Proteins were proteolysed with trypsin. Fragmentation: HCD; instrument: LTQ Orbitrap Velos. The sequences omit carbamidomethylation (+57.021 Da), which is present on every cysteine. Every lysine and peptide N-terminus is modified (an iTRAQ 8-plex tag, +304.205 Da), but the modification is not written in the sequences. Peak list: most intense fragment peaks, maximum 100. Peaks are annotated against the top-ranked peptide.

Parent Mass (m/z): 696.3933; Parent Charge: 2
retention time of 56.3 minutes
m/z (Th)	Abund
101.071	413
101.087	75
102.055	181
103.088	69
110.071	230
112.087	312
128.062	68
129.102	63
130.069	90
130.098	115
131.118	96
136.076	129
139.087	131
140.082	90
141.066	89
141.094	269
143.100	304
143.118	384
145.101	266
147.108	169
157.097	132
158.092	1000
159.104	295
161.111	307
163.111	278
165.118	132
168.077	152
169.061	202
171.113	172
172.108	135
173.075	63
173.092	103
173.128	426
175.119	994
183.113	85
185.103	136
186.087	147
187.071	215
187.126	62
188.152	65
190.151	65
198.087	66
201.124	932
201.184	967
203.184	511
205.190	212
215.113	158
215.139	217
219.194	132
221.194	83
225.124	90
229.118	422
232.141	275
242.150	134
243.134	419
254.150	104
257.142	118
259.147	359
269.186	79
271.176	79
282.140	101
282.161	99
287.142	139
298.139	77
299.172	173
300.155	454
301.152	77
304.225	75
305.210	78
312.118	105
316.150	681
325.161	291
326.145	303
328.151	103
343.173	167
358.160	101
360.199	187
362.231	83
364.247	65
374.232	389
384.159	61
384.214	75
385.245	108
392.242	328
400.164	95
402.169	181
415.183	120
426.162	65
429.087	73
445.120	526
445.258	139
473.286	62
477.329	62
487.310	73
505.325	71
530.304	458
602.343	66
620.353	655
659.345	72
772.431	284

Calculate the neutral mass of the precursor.
M = (m/z − 1.00728) × 2 = 1390.772 Da.

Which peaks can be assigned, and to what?
y1 +R at 175.119, y2 +G at 232.141, y3 +Q at 360.199, y4 +L at 473.286, y5 +G at 530.304, y6 +E at 659.345, y7 +L at 772.431, b1 +S at 392.242, b2 +L at 505.325, b3 +D at 620.353, y1-NH3 at 158.092, y2-NH3 at 215.113, y3-NH3 at 343.173, y5-NH3(2+) at 257.142, b2-H2O at 487.310, b3-H2O at 602.343, a1 at 364.247, a2 at 477.329, internal LEG-H2O at 282.140, internal GLQ at 299.172, internal LEG at 300.155, internal DLE at 358.160, internal DLEG at 415.183, immonium Q at 101.071, immonium E at 102.055, immonium R-NH3 at 112.087, whole tag at 305.210

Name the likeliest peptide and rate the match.
SLDLEGLQGR
Confidence in the match: confident, 99%

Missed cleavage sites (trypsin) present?
Count: 0.

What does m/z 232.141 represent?
At m/z 232.141 the ion is y2, which denotes the last 2 residues (GR), charge 1+.